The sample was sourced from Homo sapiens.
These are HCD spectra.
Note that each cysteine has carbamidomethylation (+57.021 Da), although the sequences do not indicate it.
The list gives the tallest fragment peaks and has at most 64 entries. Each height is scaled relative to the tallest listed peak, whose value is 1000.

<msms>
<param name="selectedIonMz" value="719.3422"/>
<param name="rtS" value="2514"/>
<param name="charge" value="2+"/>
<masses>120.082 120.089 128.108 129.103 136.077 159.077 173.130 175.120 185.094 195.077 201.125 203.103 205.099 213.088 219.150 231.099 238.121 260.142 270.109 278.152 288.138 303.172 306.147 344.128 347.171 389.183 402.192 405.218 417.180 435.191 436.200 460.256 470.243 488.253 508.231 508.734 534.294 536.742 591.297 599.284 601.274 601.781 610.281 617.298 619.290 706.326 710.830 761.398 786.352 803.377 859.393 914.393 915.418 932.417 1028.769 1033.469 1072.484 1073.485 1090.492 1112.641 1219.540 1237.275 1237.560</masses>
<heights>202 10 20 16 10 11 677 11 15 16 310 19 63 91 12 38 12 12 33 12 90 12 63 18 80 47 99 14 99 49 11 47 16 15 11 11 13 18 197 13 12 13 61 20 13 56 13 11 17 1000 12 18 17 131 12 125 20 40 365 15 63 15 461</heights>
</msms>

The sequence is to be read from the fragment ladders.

Since the precursor at m/z 719.3422 has charge 2+, its neutral mass is 1436.670 Da.

Reading the y ions from the C-terminus, with water plus a proton (19.018) as the start:
y 347.171: +328.153 = an open gap
y 460.256: +113.085 = L/I
y 591.297: +131.041 = M
y 706.326: +115.029 = D
y 803.377: +97.051 = P
y 932.417: +129.040 = E
y 1033.469: +101.052 = T
y 1090.492: +57.023 = G
y 1237.560: +147.068 = F
The whole peptide (MH+) lies 200.12 above the last y ion, matching a gap, perhaps L/I + S, or T + V

b ladder as read from the N-terminus, with a proton (1.007) as the base:
b2 201.125: +200.118 = a gap, perhaps L/I + S, or T + V
b4 405.218: +204.093 = a gap, perhaps F + G

Sequence with mass gaps: <gap 200.118>FGTEPDML<gap 328.153>. Any L could be I.

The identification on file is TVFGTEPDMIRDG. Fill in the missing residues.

TV weighs 200.116, for the gap of 200.118.
RDG weighs 328.150, for the gap of 328.153.
The peptide's calculated mass is 1436.661 Da.

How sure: confident
Peak assignments: imm F = 120.082; int GT = 159.077; a2 = 173.130; int PD-CO = 185.094; b2 = 201.125; int TE-CO = 203.103; int FG = 205.099; int PD = 213.088; int TE = 231.099; int FGT-H2O = 288.138; int FGT = 306.147; int PDM = 344.128; y3 = 347.171; y7²⁺ = 402.192; b4 = 405.218; int FGTE = 435.191; y4 = 460.256; b5-H2O = 488.253; y9-H2O²⁺ = 508.231; y9-H2O²⁺ isotope = 508.734; y10-H2O²⁺ = 536.742; y5 = 591.297; y11-H2O²⁺ = 610.281; b6-H2O = 617.298; y11²⁺ = 619.290; y6 = 706.326; precursor-NH3²⁺ = 710.830; y7-NH3 = 786.352; y7 = 803.377; y8 = 932.417; y9 = 1033.469; y10-H2O = 1072.484; y10 = 1090.492; y11-H2O = 1219.540; y11 = 1237.560